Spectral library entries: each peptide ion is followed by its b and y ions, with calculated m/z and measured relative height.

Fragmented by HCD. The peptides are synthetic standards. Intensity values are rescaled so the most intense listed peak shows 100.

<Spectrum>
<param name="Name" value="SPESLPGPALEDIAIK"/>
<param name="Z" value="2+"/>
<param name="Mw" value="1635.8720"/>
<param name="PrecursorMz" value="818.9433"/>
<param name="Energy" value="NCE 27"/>
<moz>147.113 185.092 260.197 314.135 331.234 401.167 444.318 485.284 514.251 559.345 562.322 611.304 618.864 668.325 688.388 775.427 801.472 969.562 1026.583 1123.636 1236.720 1323.752</moz>
<intensity>2 5 2 13 2 20 3 1 27 2 15 1 4 1 2 2 1 4 6 100 3 3</intensity>
<ion>"y1" "b2" "y2" "b3" "y3" "b4" "y4" "y9++" "b5" "y5" "y11++" "b6" "y12++" "b7" "y6" "y15++" "y7" "y9" "y10" "y11" "y12" "y13"</ion>
</Spectrum>

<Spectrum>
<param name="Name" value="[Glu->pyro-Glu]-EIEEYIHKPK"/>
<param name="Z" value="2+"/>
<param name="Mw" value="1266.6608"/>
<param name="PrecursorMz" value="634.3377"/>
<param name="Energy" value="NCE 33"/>
<moz>147.113 225.123 244.166 311.705 354.166 372.261 393.237 457.758 483.209 509.319 522.280 561.285 578.822 622.404 646.272 759.356 785.467 896.415 914.509 1024.510 1043.552</moz>
<intensity>13 25 100 2 49 55 14 20 68 53 22 2 2 41 26 6 37 19 19 38 7</intensity>
<ion>"y1" "b2" "y2" "y5++" "b3" "y3" "y6++" "y7++" "b4" "y4" "y8++" "b9++" "y9++" "y5" "b5" "b6" "y6" "b7" "y7" "b8" "y8"</ion>
</Spectrum>

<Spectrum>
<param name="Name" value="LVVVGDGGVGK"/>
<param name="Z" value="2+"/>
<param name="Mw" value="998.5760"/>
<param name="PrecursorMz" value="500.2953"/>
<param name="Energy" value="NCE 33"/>
<moz>147.113 204.134 213.160 303.203 312.228 344.685 360.224 394.219 417.246 532.273 589.294 688.362 787.431 886.499</moz>
<intensity>3 14 100 6 24 2 6 1 26 9 86 70 97 9</intensity>
<ion>"y1" "y2" "b2" "y3" "b3" "y8++" "y4" "y9++" "y5" "y6" "y7" "y8" "y9" "y10"</ion>
</Spectrum>

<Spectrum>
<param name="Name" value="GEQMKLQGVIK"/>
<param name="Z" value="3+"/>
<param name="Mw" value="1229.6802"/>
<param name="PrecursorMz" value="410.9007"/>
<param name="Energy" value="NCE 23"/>
<moz>147.113 187.071 260.197 272.676 315.130 329.218 393.266 416.287 446.170 458.786 522.815 544.345 657.429 785.524</moz>
<intensity>11 54 9 2 11 2 23 21 2 68 100 9 14 7</intensity>
<ion>"y1" "b2" "y2" "y5++" "b3" "y6++" "y7++" "y4" "b4" "y8++" "y9++" "y5" "y6" "y7"</ion>
</Spectrum>

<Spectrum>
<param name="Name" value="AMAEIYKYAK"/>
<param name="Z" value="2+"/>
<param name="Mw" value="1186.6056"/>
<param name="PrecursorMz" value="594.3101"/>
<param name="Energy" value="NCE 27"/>
<moz>147.113 203.085 274.122 381.213 403.165 457.753 493.271 509.308 558.792 672.372 785.456 914.498 970.470 985.535 1041.507</moz>
<intensity>66 46 24 15 23 10 79 7 32 44 38 45 7 100 28</intensity>
<ion>"y1" "b2" "b3" "y3" "b4" "y7++" "y8++" "y4" "y9++" "y5" "y6" "y7" "b8" "y8" "b9"</ion>
</Spectrum>